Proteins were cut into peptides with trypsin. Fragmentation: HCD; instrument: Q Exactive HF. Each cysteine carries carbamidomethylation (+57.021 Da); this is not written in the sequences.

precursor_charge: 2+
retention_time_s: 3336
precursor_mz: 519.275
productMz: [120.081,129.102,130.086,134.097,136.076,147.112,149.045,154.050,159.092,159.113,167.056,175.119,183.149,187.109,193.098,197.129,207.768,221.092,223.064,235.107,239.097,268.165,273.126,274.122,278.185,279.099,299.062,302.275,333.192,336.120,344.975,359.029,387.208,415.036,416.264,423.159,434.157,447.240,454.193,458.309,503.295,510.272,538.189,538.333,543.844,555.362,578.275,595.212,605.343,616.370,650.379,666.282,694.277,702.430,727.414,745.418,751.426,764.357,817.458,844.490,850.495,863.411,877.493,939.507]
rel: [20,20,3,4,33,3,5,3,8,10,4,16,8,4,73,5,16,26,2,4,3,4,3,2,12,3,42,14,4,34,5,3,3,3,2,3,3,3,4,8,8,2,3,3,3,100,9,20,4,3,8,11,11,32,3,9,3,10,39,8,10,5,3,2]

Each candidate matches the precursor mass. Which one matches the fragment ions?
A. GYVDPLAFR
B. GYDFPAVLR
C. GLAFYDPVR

B - GYDFPAVLR.

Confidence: secure
Marked peaks: 120.081 imm F | 136.076 imm Y | 175.119 y1 | 193.098 a2 | 221.092 b2 | 268.165 int(PAV) | 278.185 y5²⁺ | 279.099 int(YD) | 336.120 b3 | 458.309 y4 | 510.272 p-H2O²⁺ | 538.333 y5-NH3 | 555.362 y5 | 702.430 y6 | 817.458 y7